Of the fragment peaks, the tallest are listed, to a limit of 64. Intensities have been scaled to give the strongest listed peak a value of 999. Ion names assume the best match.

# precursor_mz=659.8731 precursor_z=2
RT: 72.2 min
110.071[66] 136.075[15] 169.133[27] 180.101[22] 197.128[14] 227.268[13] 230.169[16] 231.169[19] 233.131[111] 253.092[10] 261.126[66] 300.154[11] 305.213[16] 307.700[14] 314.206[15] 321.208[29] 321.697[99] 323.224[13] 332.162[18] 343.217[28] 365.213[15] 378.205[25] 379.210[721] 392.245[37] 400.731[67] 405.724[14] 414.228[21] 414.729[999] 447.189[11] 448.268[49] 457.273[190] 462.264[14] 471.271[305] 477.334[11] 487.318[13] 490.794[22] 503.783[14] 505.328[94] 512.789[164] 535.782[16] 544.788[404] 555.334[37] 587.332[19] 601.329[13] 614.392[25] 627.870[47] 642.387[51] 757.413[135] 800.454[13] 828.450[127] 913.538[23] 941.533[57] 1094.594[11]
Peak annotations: 110.071 imm H, 231.169 y2, 233.131 IM(ox)-CO internal, 253.092 HD internal, 261.126 IM(ox) internal, 300.154 DAI internal, 305.213 intact tag, 314.206 y3-CH4SO, 332.162 AIM(ox) internal, 378.205 y3, 379.210 b4++, 392.245 b1, 405.724 b5-H2O++, 414.729 b5++, 447.189 DAIM(ox) internal, 462.264 b6-H2O++, 471.271 b6++, 477.334 a2, 487.318 b2-H2O, 505.328 b2, 535.782 b7-H2O++, 544.788 b7++, 601.329 b8++, 614.392 a3, 627.870 precursor-CH4SO++, 642.387 b3, 757.413 b4, 800.454 a5, 828.450 b5, 913.538 a6, 941.533 b6
Putative IDs:
1. (tmtpro)-SLHDAIM(ox)IV: firm
Modified residues: a TMTpro tag on the N-terminus and oxidation on M7; Elemental formula: C52[13C]7H100N12[15N]2O17S; Mass error: +2.2 ppm; Matched intensity: 79%; Protein: T-complex protein 1 subunit eta (CCT7, Q99832); Position in protein: 388-396; Taxon: Homo sapiens

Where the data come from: The sample under study is from Homo sapiens. Conditions of this sample: strain: SK-MEL-5; material: melanoma cells. Digestion: trypsin. Peptides were fragmented with HCD and the spectra were recorded on Orbitrap Exploris 480.